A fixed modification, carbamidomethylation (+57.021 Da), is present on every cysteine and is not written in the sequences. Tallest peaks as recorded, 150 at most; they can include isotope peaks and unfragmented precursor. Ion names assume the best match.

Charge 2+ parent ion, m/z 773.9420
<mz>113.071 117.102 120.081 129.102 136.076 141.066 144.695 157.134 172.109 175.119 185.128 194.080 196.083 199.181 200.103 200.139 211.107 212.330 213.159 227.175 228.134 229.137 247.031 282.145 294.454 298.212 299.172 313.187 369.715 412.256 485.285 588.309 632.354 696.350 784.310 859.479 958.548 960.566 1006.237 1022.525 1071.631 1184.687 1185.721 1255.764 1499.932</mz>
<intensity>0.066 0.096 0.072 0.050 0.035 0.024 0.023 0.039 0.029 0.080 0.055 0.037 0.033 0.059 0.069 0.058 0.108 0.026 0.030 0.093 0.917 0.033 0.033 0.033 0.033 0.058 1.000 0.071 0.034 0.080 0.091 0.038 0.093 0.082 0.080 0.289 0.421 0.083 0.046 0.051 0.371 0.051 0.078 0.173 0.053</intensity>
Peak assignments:
ion	m/z
y_1	175.119
y_6	696.350
b_2	228.134
b_3	299.172
b_4	412.256
y_5-CH4SO	485.285
y_6-CH4SO	632.354
y_8-CH4SO	859.479
y_9-CH4SO	958.548
y_10-CH4SO	1071.631
b_2-NH3	211.107
b_3-NH3	282.145
a_2	200.139
AI-CO internal	157.134
QA-CO internal	172.109
AI internal	185.128
IL-CO internal	199.181
QA internal	200.103
LV internal	213.159
IL internal	227.175
AIL internal	298.212
QAI internal	313.187
F immonium	120.081
b_2 isotope	229.137
Sequences that fit:
1. VQAILVNIFGGIM[Oxidation]R (0.90)
Modifications: oxidation on M13
Matched intensity: 79%
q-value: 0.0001
Order not shown by the fragments: V1-Q2, L5-I8, F9-M13

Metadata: Sample from Mus musculus. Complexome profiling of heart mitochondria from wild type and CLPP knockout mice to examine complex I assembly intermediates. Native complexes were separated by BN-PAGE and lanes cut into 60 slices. Experimental condition: material: heart mitochondria; extract: digitonin, BN-PAGE gel slices. Proteins were digested with trypsin. Instrument | Q Exactive. The peak lists were processed by MaxQuant, which moves fragments of known charge to their 1+ m/z.